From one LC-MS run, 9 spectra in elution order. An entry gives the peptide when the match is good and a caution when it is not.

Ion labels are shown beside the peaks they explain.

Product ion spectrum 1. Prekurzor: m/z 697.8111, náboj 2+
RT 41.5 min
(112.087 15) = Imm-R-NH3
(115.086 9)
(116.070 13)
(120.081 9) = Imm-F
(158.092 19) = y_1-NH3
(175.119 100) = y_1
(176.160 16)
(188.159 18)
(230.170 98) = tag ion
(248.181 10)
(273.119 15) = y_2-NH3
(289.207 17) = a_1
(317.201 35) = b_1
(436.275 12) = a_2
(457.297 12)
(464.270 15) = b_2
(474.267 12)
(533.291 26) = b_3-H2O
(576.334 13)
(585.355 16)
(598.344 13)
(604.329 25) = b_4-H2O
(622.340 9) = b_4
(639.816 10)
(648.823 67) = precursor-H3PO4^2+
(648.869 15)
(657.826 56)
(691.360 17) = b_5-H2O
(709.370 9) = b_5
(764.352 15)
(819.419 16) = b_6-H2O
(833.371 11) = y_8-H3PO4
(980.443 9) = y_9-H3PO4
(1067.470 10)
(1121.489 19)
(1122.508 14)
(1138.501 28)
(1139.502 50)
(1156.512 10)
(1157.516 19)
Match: [TMT6plex]-SFSASQST[Phospho]DR
Match confidence: 35%
Alternative assignments: [TMT6plex]-SFSASQS[Phospho]TDR, probability 25%; [TMT6plex]-SFS[Phospho]ASQSTDR, probability 25%; [TMT6plex]-SFSAS[Phospho]QSTDR, probability 10%
Positional isomers that this scan does not fully resolve.
Organism: Homo sapiens
Measured neutral mass: 1393.608 Da

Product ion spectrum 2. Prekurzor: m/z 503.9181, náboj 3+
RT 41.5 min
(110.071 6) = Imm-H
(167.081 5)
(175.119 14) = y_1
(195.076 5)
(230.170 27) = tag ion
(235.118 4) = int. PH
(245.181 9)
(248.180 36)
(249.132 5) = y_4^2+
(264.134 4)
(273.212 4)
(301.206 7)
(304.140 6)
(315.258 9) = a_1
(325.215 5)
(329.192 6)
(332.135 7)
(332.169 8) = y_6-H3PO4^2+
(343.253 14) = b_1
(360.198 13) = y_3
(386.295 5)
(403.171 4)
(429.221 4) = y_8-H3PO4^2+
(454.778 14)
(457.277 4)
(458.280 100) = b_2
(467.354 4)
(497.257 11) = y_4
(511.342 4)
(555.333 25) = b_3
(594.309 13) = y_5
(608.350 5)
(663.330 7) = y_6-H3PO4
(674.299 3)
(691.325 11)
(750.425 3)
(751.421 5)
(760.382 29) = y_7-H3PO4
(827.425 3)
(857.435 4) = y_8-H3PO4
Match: [TMT6plex]-LDPPPS[Phospho]PHANR
Match confidence: 99%
Elemental formula: C60[13C]4H102N18[15N]O21P
Monoisotopic mass: 1508.7340 Da
Intensity explained: 65%
Organism: Homo sapiens
Measured neutral mass: 1508.732 Da

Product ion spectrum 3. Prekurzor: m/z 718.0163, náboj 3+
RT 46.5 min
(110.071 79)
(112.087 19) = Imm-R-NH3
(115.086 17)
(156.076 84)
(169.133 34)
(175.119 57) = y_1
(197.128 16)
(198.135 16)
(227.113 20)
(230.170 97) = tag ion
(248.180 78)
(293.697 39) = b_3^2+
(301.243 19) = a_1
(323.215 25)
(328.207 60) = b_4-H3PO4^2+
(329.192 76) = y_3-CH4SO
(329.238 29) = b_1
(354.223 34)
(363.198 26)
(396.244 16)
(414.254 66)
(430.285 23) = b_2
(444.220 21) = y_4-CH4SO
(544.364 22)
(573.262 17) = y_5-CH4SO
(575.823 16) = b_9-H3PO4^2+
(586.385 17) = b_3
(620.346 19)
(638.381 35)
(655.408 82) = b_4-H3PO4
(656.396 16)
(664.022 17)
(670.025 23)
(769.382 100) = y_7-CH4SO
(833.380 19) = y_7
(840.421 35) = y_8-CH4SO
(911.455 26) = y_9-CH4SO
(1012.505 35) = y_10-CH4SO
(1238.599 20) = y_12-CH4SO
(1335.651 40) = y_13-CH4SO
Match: [TMT6plex]-VTRS[Phospho]PPETAAPVEDM[Oxidation]AR
Match confidence: 85%
Alternative assignments: [TMT6plex]-VTRSPPET[Phospho]AAPVEDM[Oxidation]AR, probability 5%
Positional isomers that this scan does not fully resolve.
Elemental formula: C84[13C]4H148N24[15N]O33PS
Monoisotopic mass: 2151.0234 Da
Intensity explained: 57%
Measured neutral mass: 2151.027 Da

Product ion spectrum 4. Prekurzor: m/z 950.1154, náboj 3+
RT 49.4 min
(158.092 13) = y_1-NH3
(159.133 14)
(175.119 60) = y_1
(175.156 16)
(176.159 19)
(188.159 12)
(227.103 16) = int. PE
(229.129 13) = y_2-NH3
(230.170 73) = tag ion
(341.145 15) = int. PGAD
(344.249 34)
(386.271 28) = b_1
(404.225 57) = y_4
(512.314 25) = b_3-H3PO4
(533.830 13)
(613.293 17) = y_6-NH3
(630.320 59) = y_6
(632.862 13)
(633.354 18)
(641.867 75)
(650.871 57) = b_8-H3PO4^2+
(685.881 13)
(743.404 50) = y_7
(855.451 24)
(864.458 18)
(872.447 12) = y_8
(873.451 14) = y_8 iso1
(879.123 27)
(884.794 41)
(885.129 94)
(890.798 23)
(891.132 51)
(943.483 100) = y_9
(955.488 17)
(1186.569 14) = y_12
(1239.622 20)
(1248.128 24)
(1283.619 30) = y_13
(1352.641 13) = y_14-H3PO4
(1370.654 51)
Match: [TMT6plex]-RGS[Phospho]QK[TMT6plex]STDS[Phospho]PGADAELPESAAR
Match confidence: 65%
Alternative assignments: [TMT6plex]-RGSQK[TMT6plex]S[Phospho]TDS[Phospho]PGADAELPESAAR, probability 20%; [TMT6plex]-RGSQK[TMT6plex]ST[Phospho]DS[Phospho]PGADAELPESAAR, probability 15%
Positional isomers that this scan does not fully resolve.
Organism: Homo sapiens
Measured neutral mass: 2847.324 Da

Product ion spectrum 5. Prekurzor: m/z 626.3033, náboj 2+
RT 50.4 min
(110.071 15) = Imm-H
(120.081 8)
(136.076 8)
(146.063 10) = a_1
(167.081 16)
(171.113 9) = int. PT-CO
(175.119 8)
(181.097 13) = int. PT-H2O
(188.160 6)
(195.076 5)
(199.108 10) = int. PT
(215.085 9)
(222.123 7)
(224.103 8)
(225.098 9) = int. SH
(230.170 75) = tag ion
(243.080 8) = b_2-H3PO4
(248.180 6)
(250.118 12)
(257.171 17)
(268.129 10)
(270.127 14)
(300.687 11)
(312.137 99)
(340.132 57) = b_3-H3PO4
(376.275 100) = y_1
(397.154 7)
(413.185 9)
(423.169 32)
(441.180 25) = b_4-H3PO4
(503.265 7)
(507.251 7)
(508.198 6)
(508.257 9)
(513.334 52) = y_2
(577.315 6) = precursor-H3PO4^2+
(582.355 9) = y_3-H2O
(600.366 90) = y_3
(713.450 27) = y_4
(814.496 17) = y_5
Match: [Acetyl]-MS[Phospho]PTISHK[TMT6plex]
Match confidence: 98%
Elemental formula: C48[13C]4H88N12[15N]O18PS
Monoisotopic mass: 1250.5933 Da
Intensity explained: 62%
Organism: Homo sapiens
Measured neutral mass: 1250.592 Da

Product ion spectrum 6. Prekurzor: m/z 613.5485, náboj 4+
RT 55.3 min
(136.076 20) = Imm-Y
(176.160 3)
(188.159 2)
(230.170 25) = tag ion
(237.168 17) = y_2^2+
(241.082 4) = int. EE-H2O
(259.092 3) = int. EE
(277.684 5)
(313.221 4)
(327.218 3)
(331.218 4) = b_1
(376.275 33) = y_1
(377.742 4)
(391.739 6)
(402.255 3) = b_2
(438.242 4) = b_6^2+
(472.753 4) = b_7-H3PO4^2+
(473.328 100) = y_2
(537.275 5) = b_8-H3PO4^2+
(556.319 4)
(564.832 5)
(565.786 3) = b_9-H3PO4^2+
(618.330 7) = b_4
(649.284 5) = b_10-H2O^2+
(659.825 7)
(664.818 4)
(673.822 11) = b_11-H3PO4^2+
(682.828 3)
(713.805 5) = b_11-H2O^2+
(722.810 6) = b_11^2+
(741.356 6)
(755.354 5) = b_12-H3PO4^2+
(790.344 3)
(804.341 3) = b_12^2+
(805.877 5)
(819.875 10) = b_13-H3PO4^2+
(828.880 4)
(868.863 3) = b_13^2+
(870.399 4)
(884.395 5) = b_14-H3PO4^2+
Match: [TMT6plex]-TASETRS[Phospho]EGSEYEEIPK[TMT6plex]
Match confidence: 90%
Alternative assignments: [TMT6plex]-TASET[Phospho]RSEGSEYEEIPK[TMT6plex], probability 5%
Positional isomers that this scan does not fully resolve.
Elemental formula: C95[13C]8H166N23[15N]2O41P
Monoisotopic mass: 2450.1620 Da
Intensity explained: 79%
Organism: Homo sapiens
Measured neutral mass: 2450.165 Da

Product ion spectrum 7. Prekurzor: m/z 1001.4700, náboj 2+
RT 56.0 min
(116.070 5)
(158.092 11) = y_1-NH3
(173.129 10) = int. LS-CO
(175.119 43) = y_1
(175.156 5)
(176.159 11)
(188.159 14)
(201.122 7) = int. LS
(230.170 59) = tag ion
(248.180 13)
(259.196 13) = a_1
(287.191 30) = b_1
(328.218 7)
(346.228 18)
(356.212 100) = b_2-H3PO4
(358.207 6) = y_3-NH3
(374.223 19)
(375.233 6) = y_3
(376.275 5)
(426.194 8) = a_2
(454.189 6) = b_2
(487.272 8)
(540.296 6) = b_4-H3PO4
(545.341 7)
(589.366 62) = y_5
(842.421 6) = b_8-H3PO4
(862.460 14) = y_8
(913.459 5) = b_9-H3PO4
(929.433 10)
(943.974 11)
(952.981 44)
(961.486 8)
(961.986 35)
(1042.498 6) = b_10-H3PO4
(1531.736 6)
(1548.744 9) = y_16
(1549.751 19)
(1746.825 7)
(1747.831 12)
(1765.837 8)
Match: [TMT6plex]-GS[Phospho]PSGGSTAEASDTLSIR
Match confidence: 98%
Elemental formula: C75[13C]4H134N22[15N]O35P
Monoisotopic mass: 2000.9255 Da
Intensity explained: 60%
Organism: Homo sapiens
Measured neutral mass: 2000.925 Da

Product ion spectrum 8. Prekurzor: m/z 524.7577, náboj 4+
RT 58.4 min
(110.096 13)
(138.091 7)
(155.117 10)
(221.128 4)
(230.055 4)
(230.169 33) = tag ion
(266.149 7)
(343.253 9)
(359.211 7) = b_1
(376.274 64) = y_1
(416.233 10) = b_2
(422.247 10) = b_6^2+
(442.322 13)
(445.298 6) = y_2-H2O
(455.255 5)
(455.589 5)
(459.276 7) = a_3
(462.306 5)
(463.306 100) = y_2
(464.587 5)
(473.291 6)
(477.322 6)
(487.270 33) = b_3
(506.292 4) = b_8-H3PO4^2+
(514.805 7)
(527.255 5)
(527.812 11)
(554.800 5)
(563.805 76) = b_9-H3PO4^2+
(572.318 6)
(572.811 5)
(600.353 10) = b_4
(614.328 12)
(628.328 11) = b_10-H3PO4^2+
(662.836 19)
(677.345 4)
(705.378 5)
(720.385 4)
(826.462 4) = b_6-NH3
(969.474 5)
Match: [TMT6plex]-EGALSRVS[Phospho]DES[Phospho]LSK[TMT6plex]
Match confidence: 90%
Alternative assignments: [TMT6plex]-EGALS[Phospho]RVSDES[Phospho]LSK[TMT6plex], probability 5%
Positional isomers that this scan does not fully resolve.
Elemental formula: C76[13C]8H146N20[15N]2O35P2
Monoisotopic mass: 2095.0005 Da
Intensity explained: 67%
Organism: Homo sapiens
Measured neutral mass: 2095.002 Da

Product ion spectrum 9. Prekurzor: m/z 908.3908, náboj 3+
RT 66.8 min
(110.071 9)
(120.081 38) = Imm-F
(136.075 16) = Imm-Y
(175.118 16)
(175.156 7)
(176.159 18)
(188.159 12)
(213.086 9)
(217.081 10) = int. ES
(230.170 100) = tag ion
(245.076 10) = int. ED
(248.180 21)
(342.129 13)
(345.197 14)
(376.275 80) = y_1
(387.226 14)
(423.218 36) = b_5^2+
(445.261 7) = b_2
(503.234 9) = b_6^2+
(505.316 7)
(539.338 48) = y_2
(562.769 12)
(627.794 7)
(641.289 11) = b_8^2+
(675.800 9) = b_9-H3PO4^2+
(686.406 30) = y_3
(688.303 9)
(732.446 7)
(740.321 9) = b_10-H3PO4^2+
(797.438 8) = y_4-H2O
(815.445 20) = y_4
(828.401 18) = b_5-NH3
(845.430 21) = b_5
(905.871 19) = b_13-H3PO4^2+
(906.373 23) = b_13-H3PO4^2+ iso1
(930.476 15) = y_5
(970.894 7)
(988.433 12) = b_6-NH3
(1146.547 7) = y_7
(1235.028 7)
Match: [TMT6plex]-TNREDC[Carbamidomethyl]FES[Phospho]ESEDEFYK[TMT6plex]
Match confidence: 99%
Elemental formula: C107[13C]8H170N25[15N]2O45PS
Monoisotopic mass: 2722.1512 Da
Intensity explained: 75%
Organism: Homo sapiens
Measured neutral mass: 2722.151 Da

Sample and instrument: The material is from Homo sapiens. Sample details: strain: KKU-213; material: biliary tract cancer cells; extract: IMAC phosphopeptide enrichment. Protease for the digest: trypsin. Which instrument? Q Exactive.